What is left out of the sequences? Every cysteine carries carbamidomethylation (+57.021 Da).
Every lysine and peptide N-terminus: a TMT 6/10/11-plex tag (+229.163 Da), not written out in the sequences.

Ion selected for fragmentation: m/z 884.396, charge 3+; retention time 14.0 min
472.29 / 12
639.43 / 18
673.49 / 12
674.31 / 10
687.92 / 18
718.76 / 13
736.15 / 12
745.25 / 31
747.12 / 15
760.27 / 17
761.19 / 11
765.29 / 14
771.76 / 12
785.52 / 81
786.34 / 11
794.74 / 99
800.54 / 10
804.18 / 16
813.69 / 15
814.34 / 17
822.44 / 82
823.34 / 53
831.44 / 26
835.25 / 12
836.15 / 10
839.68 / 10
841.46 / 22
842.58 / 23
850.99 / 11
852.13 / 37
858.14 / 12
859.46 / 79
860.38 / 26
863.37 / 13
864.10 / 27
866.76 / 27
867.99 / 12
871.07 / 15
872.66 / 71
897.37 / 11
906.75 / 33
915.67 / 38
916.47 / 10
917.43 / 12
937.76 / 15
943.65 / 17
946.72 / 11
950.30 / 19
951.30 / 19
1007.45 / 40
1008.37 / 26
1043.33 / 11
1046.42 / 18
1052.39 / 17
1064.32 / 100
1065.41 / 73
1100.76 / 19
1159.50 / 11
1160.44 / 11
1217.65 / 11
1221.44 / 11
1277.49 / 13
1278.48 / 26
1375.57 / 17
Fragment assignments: 765.29: y7 | 822.44: y8 | 950.30: y10 | 1007.45: y11 | 1064.32: y12 | 1277.49: y15 | 639.43: y15^2+ | 718.76: y17^2+ | 747.12: y18^2+ | 897.37: y22^2+ | 946.72: y23^2+ | 472.29: b4 | 673.49: b7 | 760.27: b8 | 859.46: b9 | 1159.50: b13 | 687.92: b16^2+ | 745.25: b18^2+ | 794.74: b19^2+ | 915.67: b23^2+ | 1046.42: y12-H2O | 841.46: b9-H2O | 785.52: b19-H2O^2+ | 871.07: b22-H2O^2+ | 906.75: b23-H2O^2+ | 804.18: y20^2+ or y8-H2O | 761.19: b8 iso1 | 823.34: y8 iso1 | 860.38: b9 iso1 | 1008.37: y11 iso1 | 1065.41: y12 iso1
Peptide: GGGAGGSSVGT[+27.9949]GGGGTGGVGGGAGSEDSGDR
Confidence: very low, 25%
Could also be: GGGAGGSSVGTGGGGT[+27.9949]GGVGGGAGSEDSGDR (very low, 15%)
The peaks do not settle the modification site.
Measured neutral mass: 2650.166 Da

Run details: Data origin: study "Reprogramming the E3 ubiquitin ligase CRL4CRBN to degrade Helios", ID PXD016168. This one is from Homo sapiens. The sample: run type: fraction series; strain: Jurkat; material: cells; health: T-cell acute lymphoblastic leukemia cell line; time: 4 hours; tmt channels: vehicle (DMSO) x3, ALV1 1 µM, ALV2 1 µM; fraction: 2. Protein digestion was performed with trypsin. Peptides were fragmented with CID and the spectra were recorded on Orbitrap Fusion Lumos. Low-resolution MS/MS; allow 0.5 m/z on fragment masses.